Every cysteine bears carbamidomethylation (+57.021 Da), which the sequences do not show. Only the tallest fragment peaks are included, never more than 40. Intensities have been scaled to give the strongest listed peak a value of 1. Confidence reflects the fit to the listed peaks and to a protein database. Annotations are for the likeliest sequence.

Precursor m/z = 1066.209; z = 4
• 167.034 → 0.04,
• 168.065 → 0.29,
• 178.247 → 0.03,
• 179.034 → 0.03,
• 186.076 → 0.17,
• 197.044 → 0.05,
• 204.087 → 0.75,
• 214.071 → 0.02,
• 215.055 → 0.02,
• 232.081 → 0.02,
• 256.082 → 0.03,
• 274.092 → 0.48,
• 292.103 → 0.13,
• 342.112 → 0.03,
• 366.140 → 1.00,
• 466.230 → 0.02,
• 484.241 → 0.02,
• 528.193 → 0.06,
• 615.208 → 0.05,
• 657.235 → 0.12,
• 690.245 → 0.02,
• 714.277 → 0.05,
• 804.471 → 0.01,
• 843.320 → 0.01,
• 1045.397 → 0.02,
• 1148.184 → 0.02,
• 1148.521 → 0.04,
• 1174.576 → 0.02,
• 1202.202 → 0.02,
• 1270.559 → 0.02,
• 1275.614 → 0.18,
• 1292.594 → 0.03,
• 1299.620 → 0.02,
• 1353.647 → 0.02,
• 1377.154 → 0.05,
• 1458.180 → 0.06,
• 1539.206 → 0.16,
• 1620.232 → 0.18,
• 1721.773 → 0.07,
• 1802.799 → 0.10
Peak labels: 366.140 [ox HexHexNAc]; 204.087 [ox HexNAc]; 274.092 [ox NeuAc-H2O]; 168.065 [ox HexNAc-2H2O]; 1275.614 [Y1++]; 1620.232 [Y5++]; 186.076 [ox HexNAc-H2O]; 1539.206 [Y4++]; 292.103 [ox NeuAc]; 657.235 [ox HexHexNAcNeuAc]; 1458.180 [Y3++]; 528.193 [ox Hex2HexNAc]; 1377.154 [Y2++]; 615.208 [y5]; 714.277 [y6]; 342.112 [y2]; 1045.397 [y9]; 843.320 [y7]; 804.471 [b8]
Best match: LAGKPTHVN[Glycan:HexNAc4Hex5NeuAc1]VSVVMAEVDGTCY via the M+1 peak, 90%
Modified residues: an N-glycan of composition HexNAc4Hex5NeuAc1 on N9
Monoisotopic mass: 4259.8118 Da
Bond coverage: 6 of 21
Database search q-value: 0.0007
Source protein: Isoform 1 of Immunoglobulin heavy constant alpha 1 (IGHA1, P01876-1)
Protein positions: 332-353
Stretches of unproven order: L1-V8, N9-V13, M14-A15, D18-T20, C21-Y22

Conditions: The sample was sourced from Homo sapiens. The sample: material: blood plasma IgG; clinical group: healthy control. Peptides were generated by digestion with trypsin. Acquisition: HCD on Orbitrap Fusion Lumos.